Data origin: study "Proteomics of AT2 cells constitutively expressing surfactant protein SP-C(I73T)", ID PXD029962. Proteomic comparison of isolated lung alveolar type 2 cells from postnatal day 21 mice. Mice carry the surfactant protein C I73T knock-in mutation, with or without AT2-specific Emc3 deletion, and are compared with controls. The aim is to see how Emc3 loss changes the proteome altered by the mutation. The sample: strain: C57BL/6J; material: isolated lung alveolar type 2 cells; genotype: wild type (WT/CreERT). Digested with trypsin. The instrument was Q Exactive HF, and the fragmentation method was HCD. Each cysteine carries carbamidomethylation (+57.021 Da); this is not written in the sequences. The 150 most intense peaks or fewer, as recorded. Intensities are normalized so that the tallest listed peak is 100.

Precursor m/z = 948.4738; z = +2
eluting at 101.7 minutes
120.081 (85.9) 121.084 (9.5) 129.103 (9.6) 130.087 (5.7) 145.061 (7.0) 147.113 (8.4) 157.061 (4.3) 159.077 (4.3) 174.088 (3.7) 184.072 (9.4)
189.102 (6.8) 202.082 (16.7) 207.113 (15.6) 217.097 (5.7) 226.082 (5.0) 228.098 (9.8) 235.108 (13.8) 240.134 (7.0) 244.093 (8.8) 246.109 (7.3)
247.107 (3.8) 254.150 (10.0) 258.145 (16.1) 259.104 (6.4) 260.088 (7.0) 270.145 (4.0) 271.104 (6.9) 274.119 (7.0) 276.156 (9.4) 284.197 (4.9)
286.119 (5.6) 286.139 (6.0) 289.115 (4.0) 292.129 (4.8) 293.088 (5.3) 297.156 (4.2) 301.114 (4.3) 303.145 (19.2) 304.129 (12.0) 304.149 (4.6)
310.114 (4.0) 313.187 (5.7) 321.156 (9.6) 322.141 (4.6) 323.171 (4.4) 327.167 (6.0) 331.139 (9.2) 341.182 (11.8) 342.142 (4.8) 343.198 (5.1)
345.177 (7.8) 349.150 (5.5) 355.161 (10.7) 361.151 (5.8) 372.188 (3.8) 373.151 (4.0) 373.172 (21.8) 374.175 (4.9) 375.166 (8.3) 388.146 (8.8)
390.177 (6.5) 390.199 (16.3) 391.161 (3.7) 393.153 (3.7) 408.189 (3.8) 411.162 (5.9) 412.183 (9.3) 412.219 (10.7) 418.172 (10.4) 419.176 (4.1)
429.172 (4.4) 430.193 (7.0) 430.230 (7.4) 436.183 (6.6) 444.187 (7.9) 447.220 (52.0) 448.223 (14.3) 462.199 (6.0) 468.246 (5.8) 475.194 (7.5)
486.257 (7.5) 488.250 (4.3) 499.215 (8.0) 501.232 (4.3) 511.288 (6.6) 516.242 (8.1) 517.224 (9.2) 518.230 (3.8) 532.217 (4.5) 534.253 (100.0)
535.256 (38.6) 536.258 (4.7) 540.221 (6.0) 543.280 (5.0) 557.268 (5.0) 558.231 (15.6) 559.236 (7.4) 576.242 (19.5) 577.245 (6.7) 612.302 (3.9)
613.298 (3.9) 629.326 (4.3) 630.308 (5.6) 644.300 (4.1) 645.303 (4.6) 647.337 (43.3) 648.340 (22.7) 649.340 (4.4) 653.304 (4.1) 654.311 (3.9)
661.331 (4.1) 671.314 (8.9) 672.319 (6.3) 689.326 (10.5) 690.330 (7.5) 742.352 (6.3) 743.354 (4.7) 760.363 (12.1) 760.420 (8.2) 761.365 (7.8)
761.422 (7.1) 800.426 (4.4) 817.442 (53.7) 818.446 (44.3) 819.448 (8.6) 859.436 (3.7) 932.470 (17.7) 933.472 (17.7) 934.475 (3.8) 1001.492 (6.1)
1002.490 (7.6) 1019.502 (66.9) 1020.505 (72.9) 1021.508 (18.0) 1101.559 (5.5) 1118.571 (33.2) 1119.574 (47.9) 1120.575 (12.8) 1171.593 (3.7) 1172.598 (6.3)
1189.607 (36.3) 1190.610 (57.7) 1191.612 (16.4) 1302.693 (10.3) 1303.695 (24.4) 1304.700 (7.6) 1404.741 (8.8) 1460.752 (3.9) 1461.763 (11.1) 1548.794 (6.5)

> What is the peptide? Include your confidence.
GGSFSGTLAVSDGLLSGNEK [0.99]

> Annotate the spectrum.
y5 at 534.25 | imm. F at 120.08 | y10 isotope at 1020.51 | y10 at 1019.50 | y8 at 817.44 | y4 at 447.22 | y8 isotope at 818.45 | y6 at 647.34 | y5 isotope at 535.26 | y12 at 1189.61 | y11 at 1118.57 | y6 isotope at 648.34 | y3-NH3 at 373.17 | b7-H2O at 576.24 | y10 2nd isotope at 1021.51 | y9 at 932.47 | y9 isotope at 933.47 | b3 at 202.08 | y3 at 390.20 | y2-H2O at 258.15 | int. SF-CO at 207.11 | y4 isotope at 448.22 | int. SF at 235.11 | b9-H2O at 760.36 | int. SFS-H2O at 304.13 | b8-H2O at 689.33 | b5-H2O at 418.17 | y13 at 1302.69 | int. SGT-H2O at 228.10 | y1-H2O at 129.10 | a4 at 321.16 | imm. F isotope at 121.08 | y2 at 276.16 | b3-H2O at 184.07 | y5-NH3 at 517.22 | b4-H2O at 331.14 | int. NE at 244.09 | int. SGNE at 388.15 | y8 2nd isotope at 819.45 | y1 at 147.11 | y7 at 760.42 | y5-H2O at 516.24 | b9-H2O isotope at 761.37 | y10-H2O isotope at 1002.49 | b8-H2O isotope at 690.33 | b6-H2O at 475.19 | int. SGT at 246.11 | y7 isotope at 761.42 | int. GS at 145.06 | y4-NH3 at 430.19 | int. GSF-H2O at 274.12 | int. SDG at 260.09 | b7-H2O isotope at 577.25 | b5 at 436.18 | int. SGN at 259.10 | y10-H2O at 1001.49 | int. DGL at 286.14 | y1-NH3 at 130.09 | int. SF-H2O at 217.10 | y6-NH3 at 630.31 | b4 at 349.15 | int. GTLA at 343.20 | int. NE-H2O at 226.08 | int. LAV at 284.20 | y3-NH3 isotope at 374.18 | int. GSF at 292.13 | y5 2nd isotope at 536.26 | int. SFS at 322.14 | y6 2nd isotope at 649.34 | int. GNE at 301.11 | y6-H2O at 629.33 | int. GT at 159.08 | b5-H2O isotope at 419.18 | y15 at 1460.75 | a5 at 408.19 | y5-NH3 isotope at 518.23 | y3-H2O at 372.19 | y9 2nd isotope at 934.48 | a3 at 174.09 | y12-H2O at 1171.59 | b10-H2O at 859.44